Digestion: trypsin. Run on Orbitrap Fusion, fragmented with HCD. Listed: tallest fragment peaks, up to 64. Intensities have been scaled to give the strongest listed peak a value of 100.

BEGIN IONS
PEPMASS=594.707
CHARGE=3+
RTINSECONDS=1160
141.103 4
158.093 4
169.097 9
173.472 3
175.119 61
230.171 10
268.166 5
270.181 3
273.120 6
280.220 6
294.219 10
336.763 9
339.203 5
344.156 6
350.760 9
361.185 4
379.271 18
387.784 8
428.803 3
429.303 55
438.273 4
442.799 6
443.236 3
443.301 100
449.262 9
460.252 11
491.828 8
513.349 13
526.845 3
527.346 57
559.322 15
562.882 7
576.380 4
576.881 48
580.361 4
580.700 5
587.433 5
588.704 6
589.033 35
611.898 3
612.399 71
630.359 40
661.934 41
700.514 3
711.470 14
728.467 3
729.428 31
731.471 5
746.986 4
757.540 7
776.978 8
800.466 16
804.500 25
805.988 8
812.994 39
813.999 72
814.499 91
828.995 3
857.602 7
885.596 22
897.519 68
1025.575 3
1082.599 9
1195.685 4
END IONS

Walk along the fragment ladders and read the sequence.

The precursor m/z of 594.707 at charge 3+ translates to a neutral mass of 1781.099 Da.

With water plus a proton (19.018) as the starting point, the y ladder from the C-terminus reads:
y1 175.119: +156.101 = R
y ion 361.185: +186.066 = a mass that would fit W, or A + D, or E + G
y ion 460.252: +99.067 = V
y ion 559.322: +99.070 = V
y ion 630.359: +71.037 = A
y ion 729.428: +99.069 = V
y ion 800.466: +71.038 = A
y ion 897.519: +97.053 = P
y ion 1025.575: +128.056 = Q
y ion 1082.599: +57.024 = G
y ion 1195.685: +113.086 = L/I
The whole peptide (MH+) lies 586.42 above the last y ion, matching K(+229.16) with the terminal +229.16

The b series goes from the N-terminus, and its starting value is a proton (1.007):
b1 587.433: +586.426 = K(+229.16) with the terminal +229.16
b2 700.514: +113.081 = L/I
b3 757.540: +57.026 = G
b4 885.596: +128.056 = Q

Sequence with mass gaps: [TMT6plex]-K[TMT6plex]LGQPAVAVV[gap 186.066]R. Any L could be I.

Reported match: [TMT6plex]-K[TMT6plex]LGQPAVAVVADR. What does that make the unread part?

Gap 186.066 -> AD (186.064)
Calculated mass 1781.093 Da; observed 1781.099 Da.

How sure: 0.99
Annotated peaks: 141.103 is PA-CO internal, 158.093 is y1-NH3, 169.097 is PA internal, 175.119 is y1, 230.171 is whole tag, 268.166 is PAV internal, 270.181 is VAV internal, 273.120 is y2-NH3, 294.219 is b1 2+, 339.203 is PAVA internal, 344.156 is y3-NH3, 350.760 is b2 2+, 361.185 is y3, 379.271 is b3 2+, 438.273 is PAVAV internal, 443.301 is b4 2+, 449.262 is y9 2+, 460.252 is y4, 491.828 is b5 2+, 527.346 is b6 2+, 559.322 is y5, 576.881 is b7 2+, 587.433 is b1, 588.704 is p-H2O 3+, 589.033 is p-NH3 3+, 612.399 is b8 2+, 630.359 is y6, 661.934 is b9 2+, 700.514 is b2, 711.470 is b10 2+, 729.428 is y7, 746.986 is b11 2+, 757.540 is b3, 800.466 is y8, 804.500 is b12 2+, 857.602 is a4, 885.596 is b4, 897.519 is y9, 1025.575 is y10, 1082.599 is y11, 1195.685 is y12